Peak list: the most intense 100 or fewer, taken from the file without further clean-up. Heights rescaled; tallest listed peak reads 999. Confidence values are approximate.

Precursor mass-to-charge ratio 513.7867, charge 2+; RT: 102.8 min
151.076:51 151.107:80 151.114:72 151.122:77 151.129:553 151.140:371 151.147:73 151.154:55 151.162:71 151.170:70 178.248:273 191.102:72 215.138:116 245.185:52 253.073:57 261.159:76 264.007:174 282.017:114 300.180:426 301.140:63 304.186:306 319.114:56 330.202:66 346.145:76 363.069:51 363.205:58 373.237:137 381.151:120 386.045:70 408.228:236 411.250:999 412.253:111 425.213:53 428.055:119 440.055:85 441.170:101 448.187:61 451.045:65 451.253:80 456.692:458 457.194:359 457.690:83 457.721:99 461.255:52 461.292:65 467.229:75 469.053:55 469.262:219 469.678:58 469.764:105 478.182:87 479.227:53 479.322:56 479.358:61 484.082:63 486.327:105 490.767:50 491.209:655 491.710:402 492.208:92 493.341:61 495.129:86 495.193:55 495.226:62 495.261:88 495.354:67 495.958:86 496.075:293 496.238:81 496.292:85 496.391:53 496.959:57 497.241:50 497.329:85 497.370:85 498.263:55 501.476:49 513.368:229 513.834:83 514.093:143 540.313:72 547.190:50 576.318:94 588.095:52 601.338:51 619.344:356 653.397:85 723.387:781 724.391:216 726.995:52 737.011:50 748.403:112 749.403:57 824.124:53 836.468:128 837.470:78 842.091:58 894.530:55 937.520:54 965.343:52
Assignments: 191.10 y2 +TA, 304.19 y3 +L, 451.25 y4 +F, 619.34 y6 +PA, 261.16 b2 +FL, 408.23 b3 +F, 576.32 b5 +PA, 723.39 b6 +F, 836.47 b7 +L, 937.52 b8 +T, 601.34 y6-H2O, 748.40 y7-H2O, 724.39 b6 M+1, 749.40 y7-H2O M+1, 837.47 b7 M+1
Proposed peptide: FLFPAFLTA
Reliability: 0.99
Mods: none; Theoretical neutral mass: 1025.5586 Da; Error: +0.2 ppm; Intensity explained: 20%; Bond coverage: 6 of 8; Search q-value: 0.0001; Protein: Proteinase-activated receptor 2 (F2RL1, P55085); Position in protein: 251-259; Protein's organism: Homo sapiens; Precursor neutral mass: 1025.559 Da

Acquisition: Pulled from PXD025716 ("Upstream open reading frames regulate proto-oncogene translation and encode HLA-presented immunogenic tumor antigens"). Organism(s): Homo sapiens. Recorded for this sample: material: CD34-enriched hematopoietic progenitor cells from mobilized blood; clinical group: benign (no hematological malignancy); extract: HLA class I peptides (W6/32 immunoaffinity); method: nano-LC-MS/MS, Orbitrap Fusion Lumos, CID, positive. No protease was added before measurement. Ion dissociation was performed by CID.